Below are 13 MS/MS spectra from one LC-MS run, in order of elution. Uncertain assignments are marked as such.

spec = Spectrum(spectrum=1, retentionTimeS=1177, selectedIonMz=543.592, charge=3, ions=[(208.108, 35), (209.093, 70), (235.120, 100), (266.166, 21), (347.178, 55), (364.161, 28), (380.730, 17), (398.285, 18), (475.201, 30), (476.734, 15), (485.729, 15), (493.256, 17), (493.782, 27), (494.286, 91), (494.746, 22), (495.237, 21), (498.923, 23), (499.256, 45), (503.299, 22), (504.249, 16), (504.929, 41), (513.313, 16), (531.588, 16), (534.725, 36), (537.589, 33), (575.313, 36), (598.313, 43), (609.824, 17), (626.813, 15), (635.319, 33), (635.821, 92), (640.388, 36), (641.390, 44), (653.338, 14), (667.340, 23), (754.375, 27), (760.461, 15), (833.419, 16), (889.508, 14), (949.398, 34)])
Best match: QPSS(+79.97)PYEDK(+4.03)DK(+4.03)DK(+4.03)
Probability: 0.95
Other candidates: nothing close
PTMs: phosphorylation on S4, a SILAC label on K9, a SILAC label on K11 and a SILAC label on K13
Interpreted peaks: 208.108 -> b2-H2O, 209.093 -> b2-NH3, 266.166 -> y2, 380.730 -> y6++, 398.285 -> y3, 513.313 -> y4, 537.589 -> p-H2O+++, 575.313 -> y9++, 609.824 -> y10-H3PO4++, 653.338 -> y11-H3PO4++, 760.461 -> y6, 889.508 -> y7

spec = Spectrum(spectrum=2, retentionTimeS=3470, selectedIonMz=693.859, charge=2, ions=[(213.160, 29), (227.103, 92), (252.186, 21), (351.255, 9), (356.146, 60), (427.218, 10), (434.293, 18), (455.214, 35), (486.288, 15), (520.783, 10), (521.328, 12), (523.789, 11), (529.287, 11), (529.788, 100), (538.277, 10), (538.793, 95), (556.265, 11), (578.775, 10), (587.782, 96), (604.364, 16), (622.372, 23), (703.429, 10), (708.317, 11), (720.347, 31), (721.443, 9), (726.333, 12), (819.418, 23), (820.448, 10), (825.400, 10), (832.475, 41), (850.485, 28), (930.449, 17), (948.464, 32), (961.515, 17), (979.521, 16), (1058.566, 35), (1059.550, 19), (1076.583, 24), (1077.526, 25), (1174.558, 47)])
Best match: LVPEEVTST(+79.97)VTK(+4.03)
Probability: 0.55
Other candidates: LVPEEVTS(+79.97)TVTK(+4.03), 0.30; LVPEEVT(+79.97)STVTK(+4.03), 0.10
Interpreted peaks, taking the likeliest candidate: 213.160 -> b2, 227.103 -> int PE, 252.186 -> y2, 351.255 -> y3, 356.146 -> int PEE, 434.293 -> y4-H3PO4, 455.214 -> int VPEE, 521.328 -> y5-H3PO4, 538.793 -> y10-H3PO4++, 556.265 -> int PEEVT, 578.775 -> y10-H2O++, 587.782 -> y10++, 622.372 -> y6-H3PO4, 720.347 -> y6, 721.443 -> y7-H3PO4, 819.418 -> y7, 850.485 -> y8-H3PO4, 930.449 -> y8-H2O, 948.464 -> y8, 979.521 -> y9-H3PO4, 1076.583 -> y10-H3PO4, 1174.558 -> y10

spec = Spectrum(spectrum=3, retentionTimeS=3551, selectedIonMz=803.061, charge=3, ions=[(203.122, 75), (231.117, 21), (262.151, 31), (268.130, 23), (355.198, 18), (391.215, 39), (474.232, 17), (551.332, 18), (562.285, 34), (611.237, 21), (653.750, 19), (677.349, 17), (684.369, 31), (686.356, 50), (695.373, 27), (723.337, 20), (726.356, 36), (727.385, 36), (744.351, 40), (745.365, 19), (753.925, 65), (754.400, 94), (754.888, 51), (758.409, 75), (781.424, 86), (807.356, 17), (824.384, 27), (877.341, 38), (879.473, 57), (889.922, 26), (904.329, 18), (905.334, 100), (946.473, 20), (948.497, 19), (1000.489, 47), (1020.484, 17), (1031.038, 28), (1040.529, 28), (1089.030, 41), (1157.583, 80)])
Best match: VMPSTLGTS(+79.97)PAKPNSTPVGPSSSK
Probability: 0.80
Other candidates: VMPSTLGT(+79.97)SPAKPNSTPVGPSSSK, 0.10
Interpreted peaks, taking the likeliest candidate: 203.122 -> a2, 231.117 -> b2, 355.198 -> int TPVG, 562.285 -> y6, 686.356 -> b7, 726.356 -> y22+++, 727.385 -> y15++, 758.409 -> y8, 889.922 -> y18++, 1000.489 -> b20++, 1089.030 -> y22++, 1157.583 -> y12

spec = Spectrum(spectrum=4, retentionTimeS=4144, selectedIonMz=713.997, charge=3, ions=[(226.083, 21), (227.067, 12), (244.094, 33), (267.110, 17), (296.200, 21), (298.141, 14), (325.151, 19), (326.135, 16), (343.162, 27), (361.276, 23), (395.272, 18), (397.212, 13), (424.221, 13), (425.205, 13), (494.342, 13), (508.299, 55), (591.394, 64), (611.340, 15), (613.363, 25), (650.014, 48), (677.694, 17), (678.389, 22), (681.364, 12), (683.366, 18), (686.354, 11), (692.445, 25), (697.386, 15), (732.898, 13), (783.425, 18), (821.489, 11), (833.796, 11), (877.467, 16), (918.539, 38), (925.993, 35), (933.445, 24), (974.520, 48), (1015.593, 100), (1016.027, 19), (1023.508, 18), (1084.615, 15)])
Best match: no reliable match

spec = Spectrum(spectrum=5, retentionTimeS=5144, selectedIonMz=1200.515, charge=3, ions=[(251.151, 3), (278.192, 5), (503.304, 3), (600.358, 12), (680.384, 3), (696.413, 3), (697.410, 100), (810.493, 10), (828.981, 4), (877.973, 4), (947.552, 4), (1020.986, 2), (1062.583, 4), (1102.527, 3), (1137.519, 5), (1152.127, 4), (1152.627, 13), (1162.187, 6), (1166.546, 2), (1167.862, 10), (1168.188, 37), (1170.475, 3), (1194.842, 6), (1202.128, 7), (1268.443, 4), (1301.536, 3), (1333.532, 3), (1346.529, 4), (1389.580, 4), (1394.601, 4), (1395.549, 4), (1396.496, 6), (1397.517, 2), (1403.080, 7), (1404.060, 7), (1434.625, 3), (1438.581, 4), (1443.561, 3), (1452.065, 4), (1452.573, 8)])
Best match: K(+4.03)GTC(+57.02)S(+79.97)DQEYDQYSLEDEEEFDHLPPPQPR(+6.02)
Probability: 0.65
Other candidates: K(+4.03)GT(+79.97)C(+57.02)SDQEYDQYSLEDEEEFDHLPPPQPR(+6.02), 0.25
Interpreted peaks, taking the likeliest candidate: 251.151 -> int HL, 278.192 -> y2, 503.304 -> y4, 600.358 -> y5, 680.384 -> y6-NH3, 697.410 -> y6, 810.493 -> y7, 947.552 -> y8, 1020.986 -> y17++, 1062.583 -> y9, 1102.527 -> y18++, 1166.546 -> y19++, 1167.862 -> p-H3PO4+++, 1168.188 -> p-H3PO4+++ M+1, 1170.475 -> b10-H3PO4, 1194.842 -> p-NH3+++, 1268.443 -> b10, 1346.529 -> b22-H3PO4++, 1396.496 -> b11, 1403.080 -> b23-H3PO4++, 1443.561 -> b23-NH3++, 1452.065 -> b23++, 1452.573 -> b23++ M+1

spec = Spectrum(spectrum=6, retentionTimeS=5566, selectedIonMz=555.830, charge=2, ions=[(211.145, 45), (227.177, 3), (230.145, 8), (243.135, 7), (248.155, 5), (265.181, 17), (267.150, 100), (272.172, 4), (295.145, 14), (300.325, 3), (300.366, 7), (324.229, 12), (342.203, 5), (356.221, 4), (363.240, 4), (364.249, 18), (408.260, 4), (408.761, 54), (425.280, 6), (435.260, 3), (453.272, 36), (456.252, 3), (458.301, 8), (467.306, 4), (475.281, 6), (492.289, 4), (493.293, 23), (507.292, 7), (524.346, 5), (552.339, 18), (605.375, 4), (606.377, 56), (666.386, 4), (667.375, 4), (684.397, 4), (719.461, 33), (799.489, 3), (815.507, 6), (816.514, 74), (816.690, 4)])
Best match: FFPLIEVNK(+4.03)
Probability: 0.99
Other candidates: nothing close
PTMs: a SILAC label on K9
Interpreted peaks: 211.145 -> int PL, 227.177 -> int LI, 243.135 -> int IE, 248.155 -> y2-NH3, 265.181 -> y2, 267.150 -> a2, 295.145 -> b2, 324.229 -> int PLI, 342.203 -> int IEV, 356.221 -> int LIE, 364.249 -> y3, 408.761 -> y7++, 453.272 -> int PLIE, 475.281 -> y4-H2O, 493.293 -> y4, 552.339 -> int PLIEV, 606.377 -> y5, 666.386 -> int PLIEVN, 719.461 -> y6, 799.489 -> y7-NH3, 816.514 -> y7

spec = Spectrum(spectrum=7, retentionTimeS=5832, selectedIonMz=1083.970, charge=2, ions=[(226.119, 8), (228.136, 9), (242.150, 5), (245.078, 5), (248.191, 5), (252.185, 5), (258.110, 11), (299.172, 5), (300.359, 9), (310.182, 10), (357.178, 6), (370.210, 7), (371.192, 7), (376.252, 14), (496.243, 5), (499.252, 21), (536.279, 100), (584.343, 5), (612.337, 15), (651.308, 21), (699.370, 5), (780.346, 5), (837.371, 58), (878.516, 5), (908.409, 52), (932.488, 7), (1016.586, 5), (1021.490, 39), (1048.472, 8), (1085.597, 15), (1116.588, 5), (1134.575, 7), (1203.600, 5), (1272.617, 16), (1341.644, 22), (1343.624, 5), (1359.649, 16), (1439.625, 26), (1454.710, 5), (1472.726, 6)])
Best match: AAVQELSS(+79.97)S(+79.97)ILAGEDPEER(+6.02)
Probability: 0.80
Other candidates: AAVQELS(+79.97)SS(+79.97)ILAGEDPEER(+6.02), 0.15; AAVQELS(+79.97)S(+79.97)SILAGEDPEER(+6.02), 0.05
Interpreted peaks, taking the likeliest candidate: 228.136 -> int VQ, 242.150 -> b3, 245.078 -> int ED, 258.110 -> int QE, 299.172 -> int AVQ, 310.182 -> y2, 357.178 -> int VQE, 370.210 -> b4, 371.192 -> int QEL, 499.252 -> b5, 536.279 -> y4, 584.343 -> a6, 612.337 -> b6, 651.308 -> y5, 699.370 -> b7, 780.346 -> y6, 837.371 -> y7, 908.409 -> y8, 1021.490 -> y9, 1048.472 -> b10-H3PO4, 1134.575 -> y10, 1203.600 -> y11-H3PO4

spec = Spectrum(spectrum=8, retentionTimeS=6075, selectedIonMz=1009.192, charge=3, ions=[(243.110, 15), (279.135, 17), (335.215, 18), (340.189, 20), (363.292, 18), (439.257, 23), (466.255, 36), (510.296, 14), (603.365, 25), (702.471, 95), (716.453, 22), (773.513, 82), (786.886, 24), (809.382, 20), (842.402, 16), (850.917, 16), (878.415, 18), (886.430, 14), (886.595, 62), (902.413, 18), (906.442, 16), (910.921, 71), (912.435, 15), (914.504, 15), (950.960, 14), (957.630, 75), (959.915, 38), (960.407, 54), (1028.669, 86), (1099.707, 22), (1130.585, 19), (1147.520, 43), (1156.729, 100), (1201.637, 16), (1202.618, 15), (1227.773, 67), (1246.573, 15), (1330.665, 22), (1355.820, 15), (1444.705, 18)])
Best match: IK(+4.03)EEVLS(+79.97)ESEAENQQAGAAALAPEIVIK(+4.03)
Probability: 0.65
Other candidates: IK(+4.03)EEVLSES(+79.97)EAENQQAGAAALAPEIVIK(+4.03), 0.30
Interpreted peaks, taking the likeliest candidate: 243.110 -> int NQ, 340.189 -> int PEI, 363.292 -> y3, 439.257 -> int PEIV, 603.365 -> b5, 702.471 -> y6, 716.453 -> b6, 773.513 -> y7, 786.886 -> b14-H3PO4++, 850.917 -> b15-H3PO4++, 886.430 -> b16-H3PO4++, 886.595 -> y8, 957.630 -> y9, 1028.669 -> y10, 1099.707 -> y11, 1130.585 -> b10-H3PO4, 1156.729 -> y12, 1201.637 -> b11-H3PO4, 1227.773 -> y13, 1330.665 -> b12-H3PO4, 1355.820 -> y14, 1444.705 -> b13-H3PO4

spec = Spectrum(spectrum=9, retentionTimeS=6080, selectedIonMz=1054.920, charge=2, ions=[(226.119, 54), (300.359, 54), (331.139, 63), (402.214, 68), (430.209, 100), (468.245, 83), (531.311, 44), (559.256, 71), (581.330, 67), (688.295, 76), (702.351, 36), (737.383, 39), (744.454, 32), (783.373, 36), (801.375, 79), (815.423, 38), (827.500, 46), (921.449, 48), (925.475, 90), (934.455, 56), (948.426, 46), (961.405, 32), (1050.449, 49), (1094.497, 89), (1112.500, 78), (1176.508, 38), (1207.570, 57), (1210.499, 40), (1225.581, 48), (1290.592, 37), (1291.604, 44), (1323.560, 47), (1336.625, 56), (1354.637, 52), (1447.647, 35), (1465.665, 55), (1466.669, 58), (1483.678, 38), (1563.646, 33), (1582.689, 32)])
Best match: GFGS(+79.97)VEELC(+57.02)TNSS(+79.97)LGMEK(+4.03)
Probability: 0.65
Other candidates: GFGS(+79.97)VEELC(+57.02)TNS(+79.97)SLGMEK(+4.03), 0.30
Interpreted peaks, taking the likeliest candidate: 331.139 -> b4-H3PO4, 430.209 -> b5-H3PO4, 468.245 -> y4, 559.256 -> b6-H3PO4, 581.330 -> y5, 688.295 -> b7-H3PO4, 737.383 -> y7-H3PO4, 801.375 -> b8-H3PO4, 961.405 -> b9-H3PO4, 1050.449 -> y9, 1112.500 -> y10-H3PO4, 1176.508 -> b11-H3PO4, 1210.499 -> y10, 1225.581 -> y11-H3PO4, 1323.560 -> y11, 1354.637 -> y12-H3PO4, 1483.678 -> y13-H3PO4, 1563.646 -> y13-H2O

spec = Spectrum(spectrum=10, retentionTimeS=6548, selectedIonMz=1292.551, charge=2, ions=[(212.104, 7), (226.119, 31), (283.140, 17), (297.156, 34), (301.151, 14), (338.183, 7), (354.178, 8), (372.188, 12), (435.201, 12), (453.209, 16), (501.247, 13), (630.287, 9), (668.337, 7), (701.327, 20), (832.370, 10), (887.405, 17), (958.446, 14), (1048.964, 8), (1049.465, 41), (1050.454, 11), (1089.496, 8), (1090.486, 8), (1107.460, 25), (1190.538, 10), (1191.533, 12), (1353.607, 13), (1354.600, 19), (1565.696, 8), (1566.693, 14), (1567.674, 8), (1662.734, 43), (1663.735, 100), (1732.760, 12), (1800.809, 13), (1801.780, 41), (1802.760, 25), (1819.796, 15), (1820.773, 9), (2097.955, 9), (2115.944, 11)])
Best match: AASAAPQASS(+79.97)PPDYTMAWAEYYR
Probability: 0.80
Other candidates: AASAAPQAS(+79.97)SPPDYTMAWAEYYR, 0.15
Interpreted peaks, taking the likeliest candidate: 212.104 -> b3-H2O, 283.140 -> b4-H2O, 297.156 -> int APQ, 301.151 -> b4, 338.183 -> y2, 354.178 -> b5-H2O, 372.188 -> b5, 501.247 -> y3, 630.287 -> y4, 668.337 -> b8, 701.327 -> y5, 887.405 -> y6, 958.446 -> y7, 1089.496 -> y8, 1190.538 -> y9, 1191.533 -> y9 M+1, 1353.607 -> y10, 1354.600 -> y10 M+1, 1565.696 -> y12, 1566.693 -> y12 M+1, 1662.734 -> y13

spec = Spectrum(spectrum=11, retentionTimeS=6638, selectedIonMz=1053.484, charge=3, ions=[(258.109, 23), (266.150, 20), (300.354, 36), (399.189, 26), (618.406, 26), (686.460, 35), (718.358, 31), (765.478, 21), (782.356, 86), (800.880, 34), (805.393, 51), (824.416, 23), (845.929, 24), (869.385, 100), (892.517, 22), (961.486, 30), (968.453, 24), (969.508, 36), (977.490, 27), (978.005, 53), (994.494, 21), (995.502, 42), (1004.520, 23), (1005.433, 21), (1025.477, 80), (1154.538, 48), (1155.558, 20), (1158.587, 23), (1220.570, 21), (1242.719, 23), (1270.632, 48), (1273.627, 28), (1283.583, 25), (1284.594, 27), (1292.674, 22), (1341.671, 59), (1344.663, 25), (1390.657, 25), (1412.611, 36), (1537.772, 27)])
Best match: FK(+4.03)T(+79.97)QPVTFDEIQEVEEEGVSPM(+15.99)EEEK(+4.03)
Probability: 0.60
Other candidates: FK(+4.03)TQPVT(+79.97)FDEIQEVEEEGVSPM(+15.99)EEEK(+4.03), 0.25
Interpreted peaks, taking the likeliest candidate: 718.358 -> y6-CH4SO, 782.356 -> y6, 805.393 -> y7-CH4SO, 869.385 -> y7, 961.486 -> y9-CH4SO, 968.453 -> y8, 1025.477 -> y9, 1154.538 -> y10, 1283.583 -> y11, 1284.594 -> y11 M+1, 1292.674 -> b11-H3PO4, 1390.657 -> b11, 1412.611 -> y12

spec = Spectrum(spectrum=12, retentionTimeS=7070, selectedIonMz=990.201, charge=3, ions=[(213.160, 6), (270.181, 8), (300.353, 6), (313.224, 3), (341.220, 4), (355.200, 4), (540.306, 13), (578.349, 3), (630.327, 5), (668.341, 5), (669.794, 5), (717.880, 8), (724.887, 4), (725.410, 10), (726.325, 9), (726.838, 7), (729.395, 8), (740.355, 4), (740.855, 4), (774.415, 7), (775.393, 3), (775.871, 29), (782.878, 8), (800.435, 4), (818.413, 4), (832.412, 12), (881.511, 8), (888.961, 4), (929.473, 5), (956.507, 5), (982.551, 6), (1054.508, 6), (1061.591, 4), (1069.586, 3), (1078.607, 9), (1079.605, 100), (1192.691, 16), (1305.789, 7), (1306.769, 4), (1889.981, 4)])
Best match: VLGASS(+79.97)PEAR(+6.02)PAQEALLLPTGVFQVAEK(+4.03)
Probability: 0.75
Other candidates: VLGAS(+79.97)SPEAR(+6.02)PAQEALLLPTGVFQVAEK(+4.03), 0.15
Interpreted peaks, taking the likeliest candidate: 213.160 -> b2, 270.181 -> b3, 313.224 -> a4, 341.220 -> b4, 355.200 -> int PTGV, 540.306 -> y10++, 578.349 -> y5, 630.327 -> int PTGVFQ, 725.410 -> y6, 740.355 -> b14++, 740.855 -> b14++ M+1, 775.871 -> b15++, 832.412 -> b16++, 881.511 -> y8, 888.961 -> b17++, 982.551 -> y9, 1054.508 -> b10, 1061.591 -> y10-H2O, 1079.605 -> y10, 1192.691 -> y11, 1305.789 -> y12, 1889.981 -> b18

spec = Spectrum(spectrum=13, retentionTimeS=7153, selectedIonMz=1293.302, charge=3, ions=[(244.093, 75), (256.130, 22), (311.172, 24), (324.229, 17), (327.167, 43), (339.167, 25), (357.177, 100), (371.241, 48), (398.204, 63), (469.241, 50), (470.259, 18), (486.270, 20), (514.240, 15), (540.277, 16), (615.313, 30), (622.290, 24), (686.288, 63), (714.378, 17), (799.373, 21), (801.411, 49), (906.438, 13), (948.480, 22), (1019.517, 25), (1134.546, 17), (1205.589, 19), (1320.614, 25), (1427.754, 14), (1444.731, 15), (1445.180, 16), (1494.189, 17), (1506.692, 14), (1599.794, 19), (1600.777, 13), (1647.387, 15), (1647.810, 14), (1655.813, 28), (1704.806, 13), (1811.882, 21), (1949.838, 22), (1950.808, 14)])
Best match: ENIIPLLVTSNSDQFLTT(+79.97)PDGDEK(+4.03)DITQDNSELK(+4.03)
Probability: 0.20
Other candidates: ENIIPLLVTS(+79.97)NSDQFLTTPDGDEK(+4.03)DITQDNSELK(+4.03), 0.10; ENIIPLLVTSNSDQFLT(+79.97)TPDGDEK(+4.03)DITQDNSELK(+4.03), 0.10; ENIIPLLVTSNS(+79.97)DQFLTTPDGDEK(+4.03)DITQDNSELK(+4.03), 0.10
Interpreted peaks, taking the likeliest candidate: 244.093 -> b2, 324.229 -> int IIP, 339.167 -> b3-H2O, 357.177 -> b3, 470.259 -> b4, 714.378 -> y12++, 906.438 -> y16++, 1427.754 -> y12, 1494.189 -> y27-H3PO4++, 1599.794 -> y14, 1655.813 -> y30-H3PO4++, 1704.806 -> y30++, 1811.882 -> y16

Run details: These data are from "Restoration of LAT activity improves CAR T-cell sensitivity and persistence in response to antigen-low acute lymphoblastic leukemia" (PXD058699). Sample origin: Homo sapiens. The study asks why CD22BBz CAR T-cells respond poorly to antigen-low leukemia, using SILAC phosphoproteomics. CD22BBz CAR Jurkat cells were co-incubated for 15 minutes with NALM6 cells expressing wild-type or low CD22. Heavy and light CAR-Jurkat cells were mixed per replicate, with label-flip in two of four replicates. Conditions of this sample: strain: Jurkat (CD22BBz CAR clone) co-incubated with NALM6; material: cells; time: 15 min co-incubation; extract: phosphopeptides (TiO2 and Fe-NTA enrichment); fraction: high pH fraction 11. The protease here was trypsin. Mass spectrometer Q Exactive HF-X, fragmentation HCD.